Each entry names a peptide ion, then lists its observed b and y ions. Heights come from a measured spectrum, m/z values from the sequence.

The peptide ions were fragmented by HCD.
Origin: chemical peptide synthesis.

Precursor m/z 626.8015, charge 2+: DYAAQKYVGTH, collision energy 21
156.077 94 y1
257.124 11 y2
279.098 38 b2
314.146 53 y3
350.135 57 b3
413.214 20 y4
416.719 3 y7++
421.172 30 b4
452.238 33 y8++
487.756 88 y9++
549.230 13 b5
569.288 100 y10++
576.278 30 y5
677.325 9 b6
704.373 33 y6
832.431 28 y7
840.389 14 b7
903.468 30 y8
939.457 28 b8
974.505 18 y9
996.479 5 b9
1097.526 30 b10

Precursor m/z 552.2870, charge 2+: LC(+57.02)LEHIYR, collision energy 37
175.119 28 y1
274.122 49 b2
294.666 23 y4++
338.182 33 y2
359.188 5 y5++
387.206 3 b3
415.730 10 y6++
451.266 28 y3
495.745 28 y7++
588.325 81 y4
653.308 8 b5
717.368 77 y5
830.452 100 y6
990.483 46 y7

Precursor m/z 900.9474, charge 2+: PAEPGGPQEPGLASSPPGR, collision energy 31
169.097 22 b2
175.119 4 y1
232.140 1 y2
298.140 25 b3
329.193 6 y3
395.193 3 b4
426.246 36 y4
452.214 3 b5
509.235 8 b6
513.278 9 y5
600.310 11 y6
646.833 6 y13++
671.347 16 y7
675.344 3 y14++
703.855 1 y15++
734.347 4 b8
752.381 87 y16++
784.431 3 y8
816.902 2 y17++
841.453 5 y9
863.389 9 b9
938.505 100 y10
1067.548 14 y11
1130.548 1 b12
1195.607 3 y12
1292.659 16 y13
1349.681 6 y14
1375.649 2 b15
1406.702 7 y15
1503.755 22 y16

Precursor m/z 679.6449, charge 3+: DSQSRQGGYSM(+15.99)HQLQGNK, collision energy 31
147.113 91 y1
203.066 27 b2
261.156 41 y2
318.177 86 y3
408.683 9 b8++
412.722 73 y7++
446.236 41 y4
486.240 27 y8++
529.756 27 y9++
533.731 14 b10++
559.320 77 y5
574.258 14 b5
607.249 9 b11++
675.778 14 b12++
687.378 95 y6
739.807 100 b13++
796.350 77 b14++
816.359 64 b8
824.437 91 y7
853.905 14 y15++
860.379 59 b15++
888.890 32 b16++
945.911 50 b17++
979.423 73 b9
1066.455 41 b10
1213.490 36 b11

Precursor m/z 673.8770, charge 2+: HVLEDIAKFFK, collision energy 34
147.113 25 y1
237.135 100 b2
294.181 31 y2
350.219 10 b3
441.250 24 y3
479.261 7 b4
527.290 10 b9++
569.345 15 y4
594.288 24 b5
640.382 16 y5
707.372 18 b6
753.466 10 y6
778.409 23 b7
868.493 9 y7
906.504 6 b8
997.535 19 y8
1053.573 7 b9
1110.619 87 y9
1200.641 4 b10
1209.688 21 y10

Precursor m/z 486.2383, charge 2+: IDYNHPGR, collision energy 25
175.119 17 y1
229.118 31 b2
232.140 5 y2
329.193 100 y3
372.183 87 y6++
392.182 5 b3
429.696 84 y7++
466.252 25 y4
506.225 7 b4
580.295 29 y5
643.283 34 b5
743.358 33 y6
858.385 42 y7

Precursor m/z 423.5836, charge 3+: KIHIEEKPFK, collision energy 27
147.113 37 y1
196.121 7 y3++
242.186 4 b2
260.168 7 y4++
294.181 15 y2
311.190 15 b5++
324.689 19 y5++
379.245 41 b3
389.211 4 y6++
391.234 78 y3
439.758 7 b7++
445.753 26 y7++
492.329 7 b4
514.282 100 y8++
519.329 11 y4
561.819 15 b9++
570.824 67 y9++
621.372 7 b5
648.372 15 y5
750.414 7 b6
777.414 22 y6
890.498 19 y7

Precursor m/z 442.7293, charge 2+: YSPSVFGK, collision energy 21
204.134 1 y2
251.103 42 b2
317.682 92 y6++
351.203 3 y3
361.198 3 y7++
450.271 2 y4
537.303 4 y5
634.356 100 y6
721.388 13 y7

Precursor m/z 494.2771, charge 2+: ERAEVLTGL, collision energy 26
132.102 32 y1
189.123 71 y2
286.151 2 b2
290.171 40 y3
349.695 3 b6++
357.188 1 b3
400.219 11 b7++
403.255 4 y4
428.730 3 b8++
486.231 11 b4
585.299 40 b5
698.383 100 b6
799.431 89 b7
856.452 55 b8

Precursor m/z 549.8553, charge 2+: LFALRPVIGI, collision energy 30
132.102 9 y1
189.123 33 y2
261.160 40 b2
302.207 10 y3
332.197 14 b3
399.255 5 b7++
455.797 6 b8++
484.308 4 b9++
493.313 3 y9++
498.329 7 y5
601.382 8 b5
654.430 14 y6
767.514 25 y7
797.503 26 b7
838.551 100 y8
910.587 31 b8
967.609 10 b9
985.619 16 y9

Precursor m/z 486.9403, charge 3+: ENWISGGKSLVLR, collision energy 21
244.093 4 b2
288.203 2 y2
386.756 2 y7++
387.271 7 y3
415.266 16 y8++
430.172 1 b3
458.782 100 y9++
500.355 2 y4
515.324 38 y10++
587.388 3 y5
608.364 31 y11++
665.385 4 y12++